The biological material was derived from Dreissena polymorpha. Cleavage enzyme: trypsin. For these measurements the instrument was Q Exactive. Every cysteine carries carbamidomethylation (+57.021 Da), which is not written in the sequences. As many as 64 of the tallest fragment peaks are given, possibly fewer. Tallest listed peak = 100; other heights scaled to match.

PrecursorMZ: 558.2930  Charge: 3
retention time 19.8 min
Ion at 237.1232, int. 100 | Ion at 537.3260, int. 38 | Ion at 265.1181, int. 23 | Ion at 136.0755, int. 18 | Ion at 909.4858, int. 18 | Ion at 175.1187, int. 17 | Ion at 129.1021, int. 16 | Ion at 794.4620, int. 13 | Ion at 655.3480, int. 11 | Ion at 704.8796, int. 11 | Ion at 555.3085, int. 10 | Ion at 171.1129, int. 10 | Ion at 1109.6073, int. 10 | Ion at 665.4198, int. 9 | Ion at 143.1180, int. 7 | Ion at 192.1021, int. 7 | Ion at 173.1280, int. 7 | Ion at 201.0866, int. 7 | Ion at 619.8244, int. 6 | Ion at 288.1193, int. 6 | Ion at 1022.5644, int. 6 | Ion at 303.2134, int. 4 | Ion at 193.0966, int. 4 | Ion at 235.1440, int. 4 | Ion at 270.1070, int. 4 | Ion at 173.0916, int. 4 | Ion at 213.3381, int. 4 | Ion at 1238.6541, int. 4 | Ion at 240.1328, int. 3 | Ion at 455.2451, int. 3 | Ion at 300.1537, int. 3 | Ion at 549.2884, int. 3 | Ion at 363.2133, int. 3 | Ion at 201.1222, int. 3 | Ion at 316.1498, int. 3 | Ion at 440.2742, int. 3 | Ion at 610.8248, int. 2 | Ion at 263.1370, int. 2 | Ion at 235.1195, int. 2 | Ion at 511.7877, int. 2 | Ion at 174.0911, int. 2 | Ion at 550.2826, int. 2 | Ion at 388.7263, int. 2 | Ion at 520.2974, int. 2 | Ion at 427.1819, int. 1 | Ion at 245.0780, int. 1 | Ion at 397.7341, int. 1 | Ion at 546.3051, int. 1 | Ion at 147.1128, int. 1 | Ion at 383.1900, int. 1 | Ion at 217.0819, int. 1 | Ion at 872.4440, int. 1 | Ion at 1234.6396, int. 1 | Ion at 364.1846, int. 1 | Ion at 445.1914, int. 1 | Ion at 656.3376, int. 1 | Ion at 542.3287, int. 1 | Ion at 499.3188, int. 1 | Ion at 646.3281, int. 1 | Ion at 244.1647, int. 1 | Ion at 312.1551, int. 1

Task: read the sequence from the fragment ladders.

The precursor, m/z 558.2930 with charge state 3+, has neutral mass 1671.857 Da.

In the y series, reading runs from the C-terminus and begins at water plus a proton (19.018):
y1 175.1187: +156.1009 = R
y2 303.2134: +128.0947 = K
y3 440.2742: +137.0608 = H
y4 537.3260: +97.0518 = P
y5 665.4198: +128.0938 = K
y6 794.4620: +129.0422 = E
y7 909.4858: +115.0238 = D
y8 1022.5644: +113.0786 = L/I
y9 1109.6073: +87.0429 = S
y10 1238.6541: +129.0468 = E
MH+ - last y ion: 434.21 = a gap, not read here

Take a proton (1.007) as the start and read the b series from the N-terminus:
b2 265.1181: +264.1108 = a gap that could be T + Y
b3 364.1846: +99.0665 = V

Across the two ladders, b 364.1846 to the complement of y 1238.6541: 71.03 = A

These steps get as far as [264.1108 Da]VAESLDEKPHKR, leaving the gaps open. Any L could be I.

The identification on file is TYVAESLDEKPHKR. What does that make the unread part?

The gap of 264.1108 is TY, calculated 264.111.
Calculated mass 1671.858 Da; observed 1671.857 Da.

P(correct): 0.99
Marked peaks: 175.1187 (y1) | 303.2134 (y2) | 440.2742 (y3) | 537.3260 (y4) | 665.4198 (y5) | 794.4620 (y6) | 397.7341 (y6 2+) | 909.4858 (y7) | 455.2451 (y7 2+) | 1022.5644 (y8) | 511.7877 (y8 2+) | 1109.6073 (y9) | 555.3085 (y9 2+) | 1238.6541 (y10) | 619.8244 (y10 2+) | 655.3480 (y11 2+) | 704.8796 (y12 2+) | 265.1181 (b2) | 364.1846 (b3) | 520.2974 (y4-NH3) | 388.7263 (y6-H2O 2+) | 546.3051 (y9-H2O 2+) | 610.8248 (y10-H2O 2+) | 237.1232 (a2) | 143.1180 (VA-CO internal) | 171.1129 (VA internal) | 173.0916 (AE-CO internal) | 173.1280 (SL-CO internal) | 201.0866 (AE internal) | 201.1222 (SL internal) | 217.0819 (ES internal) | 235.1195 (PH internal) | 235.1440 (YV-CO internal) | 245.0780 (DE internal) | 263.1370 (YV internal) | 270.1070 (AES-H2O internal) | 288.1193 (AES internal) | 300.1537 (VAE internal) | 316.1498 (SLD internal) | 363.2133 (KPH internal) | 445.1914 (ESLD internal) | 136.0755 (imm Y)